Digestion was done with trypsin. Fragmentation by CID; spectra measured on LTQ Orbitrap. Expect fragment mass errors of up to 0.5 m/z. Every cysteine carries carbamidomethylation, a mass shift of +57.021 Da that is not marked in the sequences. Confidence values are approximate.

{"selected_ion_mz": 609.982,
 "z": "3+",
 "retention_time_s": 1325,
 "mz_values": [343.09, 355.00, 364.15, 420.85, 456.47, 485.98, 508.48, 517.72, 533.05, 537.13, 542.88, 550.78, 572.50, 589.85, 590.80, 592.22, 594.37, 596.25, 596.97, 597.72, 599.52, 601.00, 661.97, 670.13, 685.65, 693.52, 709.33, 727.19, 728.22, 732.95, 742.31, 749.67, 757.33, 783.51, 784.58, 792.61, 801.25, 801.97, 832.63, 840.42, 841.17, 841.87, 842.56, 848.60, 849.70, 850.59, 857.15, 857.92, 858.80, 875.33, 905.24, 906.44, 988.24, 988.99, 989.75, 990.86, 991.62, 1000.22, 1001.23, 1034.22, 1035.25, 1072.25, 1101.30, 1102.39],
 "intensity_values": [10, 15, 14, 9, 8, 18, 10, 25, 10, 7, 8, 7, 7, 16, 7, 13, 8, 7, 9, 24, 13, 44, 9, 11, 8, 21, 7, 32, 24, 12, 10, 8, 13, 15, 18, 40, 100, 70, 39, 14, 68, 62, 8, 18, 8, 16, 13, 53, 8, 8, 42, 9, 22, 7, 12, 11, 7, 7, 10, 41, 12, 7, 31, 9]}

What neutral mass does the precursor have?
1826.924 Da, calculated as (m/z − 1.00728) × 3.

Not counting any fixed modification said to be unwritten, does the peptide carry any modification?
The answer is no.

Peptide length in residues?
Length: 15 residues.

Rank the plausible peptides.
ILTDREEMIHTNIDK
Match probability: 99%

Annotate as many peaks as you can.
801.25 is y13^2, 841.17 is b14^2, 857.92 is y14^2, 727.19 is y6, 1101.30 is b9, 988.24 is b8, 693.52 is y11^2, 840.42 is y7, 364.15 is y6^2, 857.15 is b7, 670.13 is b11^2, 420.85 is y7^2, 1102.39 is b9 13C, 550.78 is y9^2, 709.33 is y6-H2O

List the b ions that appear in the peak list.
b7, b8, b9, b11 and b14.

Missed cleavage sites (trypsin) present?
Count: 1. Location: after R5.